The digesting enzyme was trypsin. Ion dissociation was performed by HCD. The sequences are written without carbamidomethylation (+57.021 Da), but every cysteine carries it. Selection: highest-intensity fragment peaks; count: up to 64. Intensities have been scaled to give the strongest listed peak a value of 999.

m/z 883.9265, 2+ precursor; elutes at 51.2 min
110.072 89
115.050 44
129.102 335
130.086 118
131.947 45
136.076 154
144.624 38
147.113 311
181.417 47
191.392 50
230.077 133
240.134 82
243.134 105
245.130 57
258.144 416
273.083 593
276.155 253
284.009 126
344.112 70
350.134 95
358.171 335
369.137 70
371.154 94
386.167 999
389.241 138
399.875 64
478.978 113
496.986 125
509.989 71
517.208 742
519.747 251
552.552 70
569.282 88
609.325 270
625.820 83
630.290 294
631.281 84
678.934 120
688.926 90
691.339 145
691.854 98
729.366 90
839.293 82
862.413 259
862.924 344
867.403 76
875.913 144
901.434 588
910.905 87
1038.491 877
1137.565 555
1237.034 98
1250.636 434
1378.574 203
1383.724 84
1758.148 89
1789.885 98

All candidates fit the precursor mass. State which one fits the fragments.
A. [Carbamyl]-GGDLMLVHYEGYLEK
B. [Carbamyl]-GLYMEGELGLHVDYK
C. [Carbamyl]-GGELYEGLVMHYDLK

A

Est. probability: 99%
Fragment annotation: 147.11 -> y1 +K, 276.16 -> y2 +E, 389.24 -> y3 +L, 609.33 -> y5 +GY, 901.43 -> y7 +YE, 1038.49 -> y8 +H, 519.75 -> y8^2+, 1137.57 -> y9 +V, 569.28 -> y9^2+, 1250.64 -> y10 +L, 625.82 -> y10^2+, 691.34 -> y11^2+ +M, 273.08 -> b3 +[Carbamyl]-GGD, 386.17 -> b4 +L, 517.21 -> b5 +M, 630.29 -> b6 +L, 729.37 -> b7 +V, 129.10 -> y1-18, 130.09 -> y1-17, 258.14 -> y2-18, 358.17 -> a4, 243.13 -> int. LE, 245.13 -> int. LM, 350.13 -> int. YEG, 110.07 -> Imm-H, 136.08 -> Imm-Y